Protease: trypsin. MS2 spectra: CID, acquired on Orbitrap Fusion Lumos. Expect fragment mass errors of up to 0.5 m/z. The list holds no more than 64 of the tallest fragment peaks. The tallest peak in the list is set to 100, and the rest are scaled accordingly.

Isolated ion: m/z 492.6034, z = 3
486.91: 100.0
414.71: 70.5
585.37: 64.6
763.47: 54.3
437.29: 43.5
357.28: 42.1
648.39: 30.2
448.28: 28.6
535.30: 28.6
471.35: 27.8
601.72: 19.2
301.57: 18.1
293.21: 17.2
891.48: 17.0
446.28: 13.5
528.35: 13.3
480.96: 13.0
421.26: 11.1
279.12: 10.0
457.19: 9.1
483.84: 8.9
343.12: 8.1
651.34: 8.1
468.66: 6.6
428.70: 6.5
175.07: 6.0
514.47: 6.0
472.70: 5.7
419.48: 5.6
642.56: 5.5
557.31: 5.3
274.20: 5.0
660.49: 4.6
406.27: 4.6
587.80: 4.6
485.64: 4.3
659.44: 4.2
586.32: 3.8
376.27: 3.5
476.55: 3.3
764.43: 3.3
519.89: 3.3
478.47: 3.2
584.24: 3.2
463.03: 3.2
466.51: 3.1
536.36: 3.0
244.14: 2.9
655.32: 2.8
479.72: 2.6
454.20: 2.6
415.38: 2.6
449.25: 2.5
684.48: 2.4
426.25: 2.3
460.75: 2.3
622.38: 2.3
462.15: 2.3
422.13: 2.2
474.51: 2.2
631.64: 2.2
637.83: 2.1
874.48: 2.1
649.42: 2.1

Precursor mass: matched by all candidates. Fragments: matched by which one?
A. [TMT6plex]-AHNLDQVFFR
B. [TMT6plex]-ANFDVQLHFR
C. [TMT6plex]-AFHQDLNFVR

Answer C: [TMT6plex]-AFHQDLNFVR. Number of matched b and y ions: 6 for A, 4 for B and 19 for C.

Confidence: secure, 99%
What each peak is: 175.07 -> y1, 274.20 -> y2, 293.21 -> b3(2+), 357.28 -> b4(2+), 414.71 -> b5(2+), 421.26 -> y3, 422.13 -> y3 iso1, 437.29 -> y7-H2O(2+), 446.28 -> y7(2+), 448.28 -> b2, 449.25 -> b2 iso1, 471.35 -> b6(2+), 486.91 -> parent-H2O(3+), 528.35 -> b7(2+), 535.30 -> y4, 536.36 -> y4 iso1, 557.31 -> a3, 585.37 -> b3, 586.32 -> b3 iso1, 601.72 -> b8(2+), 648.39 -> y5, 649.42 -> y5 iso1, 651.34 -> b9(2+), 763.47 -> y6, 764.43 -> y6 iso1, 891.48 -> y7